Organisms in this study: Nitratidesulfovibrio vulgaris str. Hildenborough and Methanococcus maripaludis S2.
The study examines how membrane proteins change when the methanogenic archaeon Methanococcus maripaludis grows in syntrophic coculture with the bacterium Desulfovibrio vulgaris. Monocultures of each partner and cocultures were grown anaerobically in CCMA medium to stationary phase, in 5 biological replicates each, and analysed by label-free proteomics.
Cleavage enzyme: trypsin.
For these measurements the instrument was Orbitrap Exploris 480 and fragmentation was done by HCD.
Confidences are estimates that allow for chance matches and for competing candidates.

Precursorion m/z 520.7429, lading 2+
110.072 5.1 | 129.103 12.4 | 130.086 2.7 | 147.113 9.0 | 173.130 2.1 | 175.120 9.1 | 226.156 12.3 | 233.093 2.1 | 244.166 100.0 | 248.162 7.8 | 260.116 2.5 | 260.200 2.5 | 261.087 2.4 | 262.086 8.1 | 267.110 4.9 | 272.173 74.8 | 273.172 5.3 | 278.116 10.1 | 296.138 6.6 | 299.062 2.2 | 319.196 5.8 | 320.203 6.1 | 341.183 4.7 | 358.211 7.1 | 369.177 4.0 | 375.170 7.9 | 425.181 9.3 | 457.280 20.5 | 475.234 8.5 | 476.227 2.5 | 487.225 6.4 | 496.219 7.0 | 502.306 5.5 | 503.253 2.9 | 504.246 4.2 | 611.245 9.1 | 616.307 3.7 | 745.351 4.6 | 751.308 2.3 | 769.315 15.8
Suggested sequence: ASHEASADPR
Confidence: secure
PTMs: none
Formula: C41H65N15O17
Precursor error: +2.8 ppm
Matched intensity: 33%
Cleavages seen: 5 of 9
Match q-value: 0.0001
Organism: Nitratidesulfovibrio vulgaris
Peak assignments: {"175.120": "y1", "272.173": "y2", "616.307": "y6", "745.351": "y7", "296.138": "b3", "425.181": "b4", "496.219": "b5", "769.315": "b8", "751.308": "b8-H2O", "110.072": "H immonium"}